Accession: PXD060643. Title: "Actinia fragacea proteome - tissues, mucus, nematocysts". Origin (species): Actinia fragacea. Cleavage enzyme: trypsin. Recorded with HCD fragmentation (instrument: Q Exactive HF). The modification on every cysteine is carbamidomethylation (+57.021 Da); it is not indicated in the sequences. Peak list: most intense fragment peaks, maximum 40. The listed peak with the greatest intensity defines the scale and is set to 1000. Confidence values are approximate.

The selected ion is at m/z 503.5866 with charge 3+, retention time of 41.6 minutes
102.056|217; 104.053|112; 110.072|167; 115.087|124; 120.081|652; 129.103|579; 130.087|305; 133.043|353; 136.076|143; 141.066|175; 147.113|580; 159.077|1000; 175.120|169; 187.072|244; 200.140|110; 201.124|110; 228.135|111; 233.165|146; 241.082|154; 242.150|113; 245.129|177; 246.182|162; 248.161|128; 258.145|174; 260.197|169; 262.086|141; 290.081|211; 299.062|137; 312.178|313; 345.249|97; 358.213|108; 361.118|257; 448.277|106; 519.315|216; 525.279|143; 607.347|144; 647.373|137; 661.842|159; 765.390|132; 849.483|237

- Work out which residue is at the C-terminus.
  Lysine, K.

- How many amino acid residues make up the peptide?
  13 residues.

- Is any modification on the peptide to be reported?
  No.

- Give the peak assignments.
  147.11 -> y1 +K | 246.18 -> y2 +V | 345.25 -> y3 +V | 607.35 -> y5 +FD | 849.48 -> y7 +NK | 661.84 -> y11^2 | 187.07 -> b2 +DA | 129.10 -> y1-H2O | 130.09 -> y1-NH3 | 159.08 -> a2 | 200.14 -> int IN-CO | 228.14 -> int IN | 262.09 -> int CE-CO | 290.08 -> int CE | 361.12 -> int ACE | 102.06 -> Imm-E | 120.08 -> Imm-F | 133.04 -> Imm-C(cam)

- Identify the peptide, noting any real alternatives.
  DACEAINKFDVVK (0.99)